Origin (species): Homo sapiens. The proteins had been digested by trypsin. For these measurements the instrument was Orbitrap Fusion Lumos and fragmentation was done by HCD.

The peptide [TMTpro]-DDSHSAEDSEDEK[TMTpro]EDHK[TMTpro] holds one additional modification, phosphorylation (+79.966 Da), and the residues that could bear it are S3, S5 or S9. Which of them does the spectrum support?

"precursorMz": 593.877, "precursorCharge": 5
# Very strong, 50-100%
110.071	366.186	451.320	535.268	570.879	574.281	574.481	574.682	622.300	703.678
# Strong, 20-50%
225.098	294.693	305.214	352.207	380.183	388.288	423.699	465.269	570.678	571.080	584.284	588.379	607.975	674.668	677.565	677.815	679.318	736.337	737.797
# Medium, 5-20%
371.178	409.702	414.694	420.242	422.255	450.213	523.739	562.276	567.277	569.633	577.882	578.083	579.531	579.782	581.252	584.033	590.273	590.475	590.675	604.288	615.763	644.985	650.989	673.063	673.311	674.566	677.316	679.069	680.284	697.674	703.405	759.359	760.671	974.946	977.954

site: S9 | peptide: [TMTpro]-DDSHSAEDS[Phospho]EDEK[TMTpro]EDHK[TMTpro]. The ion evidence from b5++ at 423.699, b7++ at 523.739 and b8++ at 581.252 matches a modified S9 and not a modification on S5. The site that agrees with b4++ at 380.183, b5++ at 423.699 and b3 at 622.300 is S9 and not S3.

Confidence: fairly high
Competing matches: [TMTpro]-DDSHS[Phospho]AEDSEDEK[TMTpro]EDHK[TMTpro] [very low]
Assigned peaks for the leading candidate:
| m/z | ion |
|---|---|
| 110.071 | imm(H) |
| 225.098 | int(SH) |
| 294.693 | y2++ |
| 305.214 | intact tag |
| 352.207 | y3++ |
| 371.178 | b4-H2O++ |
| 380.183 | b4++ |
| 414.694 | b5-H2O++ |
| 420.242 | b1 |
| 422.255 | y5+++ |
| 423.699 | b5++ |
| 450.213 | b6-H2O++ |
| 451.320 | y1 |
| 465.269 | y6+++ |
| 523.739 | b7++ |
| 535.268 | b2 |
| 574.281 | parent-H3PO4^5 |
| 574.481 | parent-H3PO4^5 M+1 |
| 574.682 | parent-H3PO4^5 M+2 |
| 581.252 | b8++ |
| 588.379 | y2 |
| 590.273 | parent-H2O^5 |
| 590.475 | parent-NH3^5 |
| 590.675 | parent-NH3^5 M+1 |
| 604.288 | b3-H2O |
| 615.763 | b9-H3PO4++ |
| 622.300 | b3 |
| 680.284 | b10-H3PO4++ |
| 703.405 | y3 |
| 736.337 | y13+++ |
| 737.797 | b11-H3PO4++ |
| 759.359 | b4 |